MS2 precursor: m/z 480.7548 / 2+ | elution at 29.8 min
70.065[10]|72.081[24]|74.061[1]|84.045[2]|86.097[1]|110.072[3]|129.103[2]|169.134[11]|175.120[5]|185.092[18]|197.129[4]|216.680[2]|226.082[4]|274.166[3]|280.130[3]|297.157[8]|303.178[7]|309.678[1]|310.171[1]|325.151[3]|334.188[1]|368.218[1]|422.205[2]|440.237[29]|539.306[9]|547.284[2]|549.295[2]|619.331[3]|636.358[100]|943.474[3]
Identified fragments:
175.120 → y1
303.178 → y2
440.237 → y3
539.306 → y4
636.358 → y5
368.218 → y6(2+)
226.082 → b2
325.151 → b3
422.205 → b4
619.331 → y5-NH3
310.171 → y5-NH3(2+)
84.045 → a1
297.157 → a3
169.134 → internal-VP-CO
197.129 → internal-VP
334.188 → internal-PVH
70.065 → P immonium
72.081 → V immonium
110.072 → H immonium
Candidate sequences: {"(pyro)-QNVPVHQR": "very strong, 99%"}
Molecular formula: C41H65N15O12
Calculated mass: 959.4937 Da
Mass error: +1.4 ppm
Share of listed intensity explained: 86%
Bond coverage: 6 of 7
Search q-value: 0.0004
Protein: Protein furry homolog-like (FRYL, O94915)
Protein positions: 1053-1060
Species: Homo sapiens
Neutral mass: 959.495 Da

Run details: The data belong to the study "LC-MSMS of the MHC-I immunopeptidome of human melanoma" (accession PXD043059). Species: Homo sapiens. Sample conditions: extract: MHC class I immunoprecipitated peptides. A protease was not used on the sample before the peptides were measured. Spectrometer: orbitrap.